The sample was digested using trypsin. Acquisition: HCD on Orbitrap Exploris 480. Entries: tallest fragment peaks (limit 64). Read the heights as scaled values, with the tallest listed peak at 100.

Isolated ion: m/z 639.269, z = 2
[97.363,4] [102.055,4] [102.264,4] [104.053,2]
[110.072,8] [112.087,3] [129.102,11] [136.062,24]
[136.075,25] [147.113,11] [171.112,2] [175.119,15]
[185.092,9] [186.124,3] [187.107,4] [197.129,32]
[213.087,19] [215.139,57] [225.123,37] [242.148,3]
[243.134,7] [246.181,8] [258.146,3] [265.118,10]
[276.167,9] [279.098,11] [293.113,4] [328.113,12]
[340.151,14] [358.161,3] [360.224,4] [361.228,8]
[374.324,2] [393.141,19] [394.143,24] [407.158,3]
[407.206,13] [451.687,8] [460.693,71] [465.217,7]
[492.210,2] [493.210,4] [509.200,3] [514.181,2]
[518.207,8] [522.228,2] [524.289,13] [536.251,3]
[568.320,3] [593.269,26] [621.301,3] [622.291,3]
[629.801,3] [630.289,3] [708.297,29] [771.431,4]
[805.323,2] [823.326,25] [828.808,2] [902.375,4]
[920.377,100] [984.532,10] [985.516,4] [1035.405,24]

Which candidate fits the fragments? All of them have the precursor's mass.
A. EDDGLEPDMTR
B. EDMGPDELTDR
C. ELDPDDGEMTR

ELDPDDGEMTR, listed as C. Number of matched b and y ions: 4 for A, 1 for B and 13 for C.

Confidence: confident
Annotation:
920.38: y(8)+
460.69: y(8)++
215.14: a(2)+
225.12: b(2)-H2O+
708.30: y(6)+
593.27: y(5)+
823.33: y(7)+
1035.41: y(9)+
213.09: internal-DP
175.12: y(1)+
340.15: b(3)-H2O+
407.21: y(3)+
328.11: internal-DPD
185.09: internal-DP-CO
276.17: y(2)+
518.21: y(9)++
451.69: y(8)-H2O++
243.13: b(2)+
102.06: a(1)+
902.38: y(8)-H2O+
536.25: y(4)+
358.16: b(3)+
509.20: y(9)-H2O++
112.09: imm(R-NH3)
104.05: imm(M)
514.18: internal-PDDGE
805.32: y(7)-H2O+